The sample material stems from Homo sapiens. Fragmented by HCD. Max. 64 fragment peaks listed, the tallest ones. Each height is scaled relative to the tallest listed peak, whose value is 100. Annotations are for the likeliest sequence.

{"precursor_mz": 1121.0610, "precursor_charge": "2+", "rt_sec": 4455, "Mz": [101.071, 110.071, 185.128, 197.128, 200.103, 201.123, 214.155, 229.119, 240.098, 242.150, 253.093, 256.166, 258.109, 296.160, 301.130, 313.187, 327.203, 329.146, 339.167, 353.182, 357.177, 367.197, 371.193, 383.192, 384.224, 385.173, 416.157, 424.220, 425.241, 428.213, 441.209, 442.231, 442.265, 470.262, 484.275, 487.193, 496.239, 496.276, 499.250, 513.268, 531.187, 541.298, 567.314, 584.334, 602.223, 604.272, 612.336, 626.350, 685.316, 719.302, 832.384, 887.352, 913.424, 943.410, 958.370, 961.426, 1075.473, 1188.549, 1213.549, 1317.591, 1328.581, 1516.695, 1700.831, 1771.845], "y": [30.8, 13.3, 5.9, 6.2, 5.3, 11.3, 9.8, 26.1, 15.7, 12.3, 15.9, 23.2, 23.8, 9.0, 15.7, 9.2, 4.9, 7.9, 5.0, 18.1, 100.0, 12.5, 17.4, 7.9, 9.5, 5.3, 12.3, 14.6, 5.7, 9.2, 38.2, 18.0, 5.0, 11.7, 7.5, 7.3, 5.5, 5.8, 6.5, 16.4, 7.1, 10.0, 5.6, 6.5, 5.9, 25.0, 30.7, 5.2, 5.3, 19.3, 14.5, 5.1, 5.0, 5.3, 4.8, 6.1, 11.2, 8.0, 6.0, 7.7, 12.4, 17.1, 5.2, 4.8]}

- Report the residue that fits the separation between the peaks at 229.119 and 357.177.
  The residue matching the gap of 128.058 is glutamine (Q), residue mass 128.059.

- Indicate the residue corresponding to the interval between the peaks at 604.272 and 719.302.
  The residue matching the gap of 115.030 is aspartate (D), residue mass 115.027.

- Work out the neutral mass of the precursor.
  It comes to 2240.107 Da, via (m/z − 1.00728) × 2.

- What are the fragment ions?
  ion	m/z
y4	441.209
y5	604.272
y6	719.302
y7	832.384
y8	961.426
y9	1075.473
y10	1188.549
y11	1317.591
y13	1516.695
y16	1771.845
b2	229.119
b3	357.177
b4	470.262
b5	541.298
b6	612.336
y8-H2O	943.410
b3-H2O	339.167
a2	201.123
a4	442.265
internal IA	185.128
internal AQ	200.103
internal QI-CO	214.155
internal EQ-H2O	240.098
internal QI	242.150
internal HD	253.093
internal IAA	256.166
internal EQ	258.109
internal YH	301.130
internal QIA	313.187
internal AAIA	327.203
internal AQE	329.146
internal EQI-H2O	353.182
internal EQI	371.193
internal QIAA	384.224
internal DYH	416.157
internal EQIA	442.231
internal YHDA	487.193
internal DYHD	531.187
immonium Q	101.071
immonium H	110.071

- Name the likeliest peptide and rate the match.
  1. VEQIAAIAQELNELDYHDAV 0.99

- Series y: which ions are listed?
  y4, y5, y6, y7, y8, y9, y10, y11, y13 and y16.

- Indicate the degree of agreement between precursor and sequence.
  Referenced to the computed m/z of 1121.0553, the error is +5.1 ppm.